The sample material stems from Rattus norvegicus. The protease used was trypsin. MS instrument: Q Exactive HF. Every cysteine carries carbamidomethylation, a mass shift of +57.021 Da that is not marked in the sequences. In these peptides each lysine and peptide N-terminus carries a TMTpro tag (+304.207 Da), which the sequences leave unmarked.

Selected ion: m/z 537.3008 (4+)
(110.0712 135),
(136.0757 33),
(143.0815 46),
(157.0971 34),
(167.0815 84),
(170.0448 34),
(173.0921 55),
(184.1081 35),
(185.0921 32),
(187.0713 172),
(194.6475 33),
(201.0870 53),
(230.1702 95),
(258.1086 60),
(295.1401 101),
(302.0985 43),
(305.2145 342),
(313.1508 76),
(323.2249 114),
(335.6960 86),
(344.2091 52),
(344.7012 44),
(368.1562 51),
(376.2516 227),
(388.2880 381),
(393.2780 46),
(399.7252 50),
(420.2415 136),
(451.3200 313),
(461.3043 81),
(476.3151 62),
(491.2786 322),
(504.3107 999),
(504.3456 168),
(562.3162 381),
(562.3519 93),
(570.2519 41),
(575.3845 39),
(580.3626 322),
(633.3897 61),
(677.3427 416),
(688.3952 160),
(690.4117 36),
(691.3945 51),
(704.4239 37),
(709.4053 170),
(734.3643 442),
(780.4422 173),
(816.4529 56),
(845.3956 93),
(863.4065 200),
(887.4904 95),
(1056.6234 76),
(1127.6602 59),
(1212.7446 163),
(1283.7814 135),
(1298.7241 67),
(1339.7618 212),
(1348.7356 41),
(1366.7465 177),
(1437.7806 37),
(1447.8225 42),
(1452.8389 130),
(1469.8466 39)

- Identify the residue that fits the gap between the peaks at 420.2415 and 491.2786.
  gap=71.0371; residue=alanine (A); residue mass=71.0371

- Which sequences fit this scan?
  DAADGEAKAEEK, 0.99

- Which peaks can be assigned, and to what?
  734.3643 b5+; 677.3427 b4+; 562.3162 b3+; 305.2145 whole tag; 580.3626 y2+; 491.2786 b2+; 451.3200 y1+; 863.4065 b6+; 1366.7465 b8+; 780.4422 y4+; 187.0713 internal AD; 709.4053 y3+; 504.3456 internal AK; 1212.7446 y5+; 420.2415 b1+; 1283.7814 y6+; 845.3956 b6-H2O+; 562.3519 y2-H2O+; 633.3897 y6-H2O++; 258.1086 internal AAD; 173.0921 internal EA-CO; 201.0870 internal EA; 691.3945 y3-H2O+; 143.0815 internal AA; 302.0985 internal DGE; 1348.7356 b8-H2O+; 575.3845 internal AKA; 1469.8466 y8+; 1437.7806 b9+; 704.4239 internal EAKA; 690.4117 internal GEAK

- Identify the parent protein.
  Brain acid soluble protein 1 (Basp1, Q05175), residues 61 to 72.

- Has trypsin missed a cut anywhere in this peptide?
  1 (after K8).